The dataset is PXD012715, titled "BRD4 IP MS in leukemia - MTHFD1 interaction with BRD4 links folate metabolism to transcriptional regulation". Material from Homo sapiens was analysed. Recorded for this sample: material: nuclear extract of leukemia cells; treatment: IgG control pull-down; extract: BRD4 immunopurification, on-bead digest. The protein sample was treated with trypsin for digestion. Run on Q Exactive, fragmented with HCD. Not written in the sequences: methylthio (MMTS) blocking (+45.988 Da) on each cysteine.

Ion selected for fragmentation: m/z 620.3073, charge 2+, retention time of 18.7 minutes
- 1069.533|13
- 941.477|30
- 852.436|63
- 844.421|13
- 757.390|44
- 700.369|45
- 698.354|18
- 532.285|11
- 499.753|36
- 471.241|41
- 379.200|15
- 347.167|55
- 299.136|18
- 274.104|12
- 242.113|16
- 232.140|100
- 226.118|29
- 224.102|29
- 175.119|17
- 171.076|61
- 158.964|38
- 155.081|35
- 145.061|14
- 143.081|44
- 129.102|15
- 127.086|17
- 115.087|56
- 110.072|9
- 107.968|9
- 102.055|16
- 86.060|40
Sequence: GP(+15.99)AGPSGPAGKDGR [75%]
Annotated peaks: 127.086: internal GP-CO, 143.081: a(2), 145.061: internal SG, 155.081: internal GP, 171.076: b(2), 175.119: y(1), 224.102: b(3)-H2O, 226.118: internal AGP, 232.140: y(2), 242.113: b(3), 299.136: b(4), 347.167: y(3), 379.200: y(8)++, 471.241: y(10)++, 499.753: y(11)++, 532.285: y(5), 700.369: y(7), 757.390: y(8), 844.421: y(9), 941.477: y(10), 1069.533: y(12)